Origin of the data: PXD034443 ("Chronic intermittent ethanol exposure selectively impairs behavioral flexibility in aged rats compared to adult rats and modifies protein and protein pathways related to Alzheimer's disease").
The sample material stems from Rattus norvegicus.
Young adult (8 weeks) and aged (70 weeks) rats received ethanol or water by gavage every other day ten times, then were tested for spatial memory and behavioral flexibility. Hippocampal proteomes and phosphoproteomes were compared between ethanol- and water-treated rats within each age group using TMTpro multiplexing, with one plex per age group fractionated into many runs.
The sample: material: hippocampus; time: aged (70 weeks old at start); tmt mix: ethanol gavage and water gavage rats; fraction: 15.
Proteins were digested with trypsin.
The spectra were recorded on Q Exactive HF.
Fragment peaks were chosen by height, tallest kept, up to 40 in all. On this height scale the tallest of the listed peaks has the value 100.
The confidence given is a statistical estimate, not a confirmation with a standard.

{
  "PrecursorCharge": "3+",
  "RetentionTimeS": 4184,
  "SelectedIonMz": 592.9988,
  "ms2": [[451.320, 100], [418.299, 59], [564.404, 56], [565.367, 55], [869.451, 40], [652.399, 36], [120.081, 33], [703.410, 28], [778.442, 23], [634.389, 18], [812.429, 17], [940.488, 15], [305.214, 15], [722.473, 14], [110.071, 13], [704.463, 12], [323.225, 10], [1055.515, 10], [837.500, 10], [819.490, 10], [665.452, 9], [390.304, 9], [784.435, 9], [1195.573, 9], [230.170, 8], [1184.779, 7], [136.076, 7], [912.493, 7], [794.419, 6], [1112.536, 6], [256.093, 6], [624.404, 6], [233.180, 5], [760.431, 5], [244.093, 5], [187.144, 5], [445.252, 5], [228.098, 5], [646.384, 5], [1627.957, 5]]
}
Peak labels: y1 +K(+304.21) at 451.320, y2 +L at 564.404, y3 +T at 665.452, y4 +G at 722.473, y5 +D at 837.500, b1 +(+304.21)-L at 418.299, b2 +F at 565.367, b3 +S at 652.399, b4 +C(+57.02) at 812.429, b5 +G at 869.451, b6 +A at 940.488, b7 +D at 1055.515, b8 +G at 1112.536, y4-H2O at 704.463, y5-H2O at 819.490, b3-H2O at 634.389, b4-H2O at 794.419, b9-H2O at 1195.573, a1 at 390.304, a3 at 624.404, a4 at 784.435, a6 at 912.493, int. GAD at 244.093, imm. F at 120.081, tag ion at 305.214
Interpretation: (+304.21)-LFSC(+57.02)GADGTLK(+304.21)
Estimated confidence: 99%
Next best: none found
Modified residues: a TMTpro tag on the N-terminus, carbamidomethylation on C4 and a TMTpro tag on K11; Formula: C66[13C]14H131N15[15N]4O23S; Monoisotopic mass: 1775.9737 Da; Intensity explained: 80%; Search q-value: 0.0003; From protein: Dmx-like 2 (Dmxl2, F1M3W5); Residues: 3028-3038; Observed mass: 1775.975 Da; Order not fixed by the main ion series: none